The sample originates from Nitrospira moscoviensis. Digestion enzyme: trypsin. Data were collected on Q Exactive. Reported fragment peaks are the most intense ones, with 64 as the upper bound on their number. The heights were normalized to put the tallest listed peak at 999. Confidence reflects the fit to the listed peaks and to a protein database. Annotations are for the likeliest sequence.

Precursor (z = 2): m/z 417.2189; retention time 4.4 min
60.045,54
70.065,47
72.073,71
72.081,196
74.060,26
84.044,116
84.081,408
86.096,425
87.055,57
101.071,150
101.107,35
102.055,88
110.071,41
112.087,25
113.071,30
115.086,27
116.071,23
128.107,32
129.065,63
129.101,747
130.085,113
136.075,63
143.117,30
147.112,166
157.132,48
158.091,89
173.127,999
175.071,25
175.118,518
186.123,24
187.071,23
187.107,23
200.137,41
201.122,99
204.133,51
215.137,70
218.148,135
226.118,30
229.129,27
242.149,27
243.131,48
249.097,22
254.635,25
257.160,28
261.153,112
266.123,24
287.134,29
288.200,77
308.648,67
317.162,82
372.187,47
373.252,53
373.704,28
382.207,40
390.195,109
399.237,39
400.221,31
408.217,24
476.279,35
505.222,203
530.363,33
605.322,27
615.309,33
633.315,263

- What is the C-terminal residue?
  Lysine, i.e. K.

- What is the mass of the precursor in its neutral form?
  832.423 Da, calculated as (m/z − 1.00728) × 2.

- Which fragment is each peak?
  y1 +K (147.11), y2 +G (204.13), y3 +G (261.15), y4 +E (390.20), y5 +D (505.22), y6 +K (633.32), y6++ (317.16), y7++ +I (373.70), b2 +SI (201.12), y1-H2O (129.10), y1-NH3 (130.09), y2-H2O (186.12), y2-NH3 (187.11), y4-H2O (372.19), y6-H2O (615.31), y6-NH3++ (308.65), a1 (60.05), a2 (173.13), precursor-H2O++ (408.22), internal EG (187.07), imm(E-H2O) (84.04), imm(K-NH3) (84.08), imm(L/I) (86.10), imm(K) (101.11), imm(E) (102.06)

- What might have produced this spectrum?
  - SIKDEGGK	99%